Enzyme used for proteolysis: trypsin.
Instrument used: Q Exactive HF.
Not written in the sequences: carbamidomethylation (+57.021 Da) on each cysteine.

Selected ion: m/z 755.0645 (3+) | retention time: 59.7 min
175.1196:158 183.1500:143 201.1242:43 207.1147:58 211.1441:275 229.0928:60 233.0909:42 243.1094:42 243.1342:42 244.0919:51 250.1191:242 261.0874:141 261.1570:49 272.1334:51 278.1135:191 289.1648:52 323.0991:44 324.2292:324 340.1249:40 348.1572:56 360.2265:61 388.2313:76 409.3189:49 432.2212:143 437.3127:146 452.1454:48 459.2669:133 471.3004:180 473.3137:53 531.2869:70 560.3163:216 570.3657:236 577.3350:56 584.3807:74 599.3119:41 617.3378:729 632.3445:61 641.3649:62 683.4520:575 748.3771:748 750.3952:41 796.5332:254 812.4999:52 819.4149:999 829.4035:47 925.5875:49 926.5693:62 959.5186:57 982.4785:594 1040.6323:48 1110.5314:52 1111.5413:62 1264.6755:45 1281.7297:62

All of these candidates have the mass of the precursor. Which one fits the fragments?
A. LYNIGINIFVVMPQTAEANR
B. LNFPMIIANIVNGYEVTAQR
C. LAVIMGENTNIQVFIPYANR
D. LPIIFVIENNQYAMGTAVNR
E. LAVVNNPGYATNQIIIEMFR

Option D: LPIIFVIENNQYAMGTAVNR. Matched b and y ions stand at 2 for A, 1 for B, 2 for C, 18 for D and 2 for E.

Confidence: 90%
Interpreted peaks: [(819.4149, "y8+"), (748.3771, "y7+"), (617.3378, "y6+"), (982.4785, "y9+"), (683.4520, "b6+"), (324.2292, "b3+"), (211.1441, "b2+"), (796.5332, "b7+"), (570.3657, "internal PIIFV"), (560.3163, "y5+"), (471.3004, "internal PIIF"), (175.1196, "y1+"), (437.3127, "b4+"), (183.1500, "a2+"), (459.2669, "y4+"), (388.2313, "y3+"), (584.3807, "b5+"), (1281.7297, "b11+"), (1111.5413, "y10+ isotope"), (360.2265, "internal IFV"), (229.0928, "internal NN"), (473.3137, "internal IIFV"), (289.1648, "y2+"), (1110.5314, "y10+"), (244.0919, "internal EN"), (272.1334, "y2-NH3+"), (409.3189, "a4+"), (925.5875, "b8+"), (243.1094, "internal NQ"), (243.1342, "internal IE")]